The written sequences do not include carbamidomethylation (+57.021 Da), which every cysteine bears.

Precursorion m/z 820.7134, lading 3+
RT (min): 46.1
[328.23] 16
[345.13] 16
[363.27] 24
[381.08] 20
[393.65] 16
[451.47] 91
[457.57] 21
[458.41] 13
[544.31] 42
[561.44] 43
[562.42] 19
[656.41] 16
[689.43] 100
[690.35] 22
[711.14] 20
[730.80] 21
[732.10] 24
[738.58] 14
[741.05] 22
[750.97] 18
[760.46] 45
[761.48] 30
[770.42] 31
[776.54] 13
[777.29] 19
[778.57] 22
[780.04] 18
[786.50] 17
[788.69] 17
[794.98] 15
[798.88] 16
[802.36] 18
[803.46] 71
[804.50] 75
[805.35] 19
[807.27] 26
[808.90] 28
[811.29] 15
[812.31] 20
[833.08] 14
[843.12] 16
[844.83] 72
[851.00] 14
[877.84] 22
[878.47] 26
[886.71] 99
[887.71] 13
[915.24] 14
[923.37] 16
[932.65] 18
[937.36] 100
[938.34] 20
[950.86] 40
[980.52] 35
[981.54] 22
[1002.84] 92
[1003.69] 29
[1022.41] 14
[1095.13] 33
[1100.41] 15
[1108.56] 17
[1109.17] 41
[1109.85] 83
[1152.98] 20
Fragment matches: y_5 at 561.44, y_7 at 689.43, y_8 at 760.46, y_9 at 923.37, y_10 at 980.52, y_11 at 1109.85, y_14^2 at 711.14, y_17^2 at 844.83, y_19^2 at 937.36, y_20^2 at 1002.84, y_22^2 at 1095.13, y_23^2 at 1152.98, b_15^2 at 741.05, b_17^2 at 851.00, b_18^2 at 886.71, b_19^2 at 915.24, b_20^2 at 950.86, b_23^2 at 1109.17, b_9-H2O at 812.31, b_15-H2O^2 at 732.10, y_16^3 or y_5-NH3 at 544.31, y_5 M+1 at 562.42, y_7 M+1 at 690.35, y_10 M+1 at 981.54
Peptide candidates:
1. GVDGQMGQGPIHSSEGYAGAPGYPK, 99%
Backbone bonds with an ion: 14 of 24
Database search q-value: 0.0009
Taxon: Mus musculus
Neutral mass: 2459.118 Da

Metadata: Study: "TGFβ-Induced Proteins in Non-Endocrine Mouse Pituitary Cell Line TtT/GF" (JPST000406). The sample under study is from Mus musculus. Sample conditions: strain: TtT/GF; material: cultured cells; silac mix: vehicle (light) and SB431542 TGFβ receptor I inhibitor (heavy); fraction: fraction 9. Enzymatic digestion was performed using trypsin. Spectra were acquired on LTQ Orbitrap. Fragment m/z values are accurate only to about 0.5.